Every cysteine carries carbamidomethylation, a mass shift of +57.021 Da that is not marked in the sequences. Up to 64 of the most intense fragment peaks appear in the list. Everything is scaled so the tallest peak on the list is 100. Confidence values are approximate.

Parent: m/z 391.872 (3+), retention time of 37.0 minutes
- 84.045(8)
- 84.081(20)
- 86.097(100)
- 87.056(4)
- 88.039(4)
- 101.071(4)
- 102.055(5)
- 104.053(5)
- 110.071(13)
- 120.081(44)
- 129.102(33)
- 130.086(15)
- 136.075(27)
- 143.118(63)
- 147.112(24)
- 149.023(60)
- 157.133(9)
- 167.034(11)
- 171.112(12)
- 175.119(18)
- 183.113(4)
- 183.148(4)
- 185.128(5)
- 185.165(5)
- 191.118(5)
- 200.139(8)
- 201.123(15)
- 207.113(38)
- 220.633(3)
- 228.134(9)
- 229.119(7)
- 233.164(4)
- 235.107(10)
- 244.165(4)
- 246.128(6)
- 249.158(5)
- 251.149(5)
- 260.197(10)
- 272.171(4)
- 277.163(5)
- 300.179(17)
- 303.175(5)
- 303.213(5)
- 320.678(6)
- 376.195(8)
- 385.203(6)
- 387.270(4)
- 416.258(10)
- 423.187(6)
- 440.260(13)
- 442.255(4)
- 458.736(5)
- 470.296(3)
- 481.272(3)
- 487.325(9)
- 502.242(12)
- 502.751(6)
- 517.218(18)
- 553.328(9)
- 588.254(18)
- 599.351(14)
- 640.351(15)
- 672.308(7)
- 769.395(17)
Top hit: GLSFESHLQR (0.99)
Modifications: none
Chemical formula: C51H80N16O16
Monoisotopic mass: 1172.5938 Da
Intensity explained: 51%
Backbone bonds with an ion: 8 of 9
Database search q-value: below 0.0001
Measured neutral mass: 1172.594 Da
Fragment annotation:
- Imm-E-18, 84.05
- Imm-L/I, 86.10
- Imm-Q, 101.07
- Imm-E, 102.06
- Imm-H, 110.07
- Imm-F, 120.08
- a2, 143.12
- b2, 171.11
- y1, 175.12
- internal-LS-18, 183.11
- internal-LS, 201.12
- internal-SF-28, 207.11
- internal-SF, 235.11
- internal-HL, 251.15
- y4^2, 277.16
- y2, 303.18
- y5^2, 320.68
- y6-18^2, 376.20
- y6^2, 385.20
- y3, 416.26
- y7^2, 458.74
- y8^2, 502.24
- y4, 553.33
- y5, 640.35
- y6, 769.40

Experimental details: Organism of origin: Nasonia vitripennis. Digestion was done with trypsin. The experiment used Q Exactive HF as its mass spectrometer.